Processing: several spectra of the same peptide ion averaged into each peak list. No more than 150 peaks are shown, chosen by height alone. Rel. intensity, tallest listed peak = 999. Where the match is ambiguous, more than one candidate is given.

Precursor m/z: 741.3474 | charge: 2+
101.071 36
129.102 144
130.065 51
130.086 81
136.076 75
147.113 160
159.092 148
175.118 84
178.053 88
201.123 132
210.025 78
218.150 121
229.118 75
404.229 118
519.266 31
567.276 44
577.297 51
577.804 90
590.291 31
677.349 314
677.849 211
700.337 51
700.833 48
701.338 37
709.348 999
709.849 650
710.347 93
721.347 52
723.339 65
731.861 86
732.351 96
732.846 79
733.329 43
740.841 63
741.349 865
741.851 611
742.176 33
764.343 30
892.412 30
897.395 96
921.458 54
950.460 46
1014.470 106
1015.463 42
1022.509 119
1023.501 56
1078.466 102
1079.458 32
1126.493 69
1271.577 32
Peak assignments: prec-CH4SO++ (709.348); prec++ (741.349); prec-CH4SO++ isotope (709.849); prec++ isotope (741.851); y1 (147.113); immonium W (159.092); y1-H2O (129.102); y2-NH3 (201.123); y2 (218.150); y3 (404.229); b9-CH4SO (1014.470); b9 (1078.466); prec-CH4SO++ 2nd isotope (710.347); y1-NH3 (130.086); y6-H2O (700.337); b9-CH4SO isotope (1015.463); y6-H2O isotope (701.338); immonium Q (101.071); b9 isotope (1079.458); b11-CH4SO (1271.577); y5 (590.291); b6 (764.343)
Leading candidate: RM[+15.9949]AEM[+15.9949]IQADWAK (almost certain)
Modifications: oxidation on M2 and oxidation on M5; Elemental formula: C62H100N18O20S2; Theoretical neutral mass: 1480.6803 Da; Share of listed intensity explained: 67%; Backbone bonds with an ion: 5 of 11; Organism: Escherichia coli

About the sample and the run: Species: Escherichia coli. Fragmentation = HCD.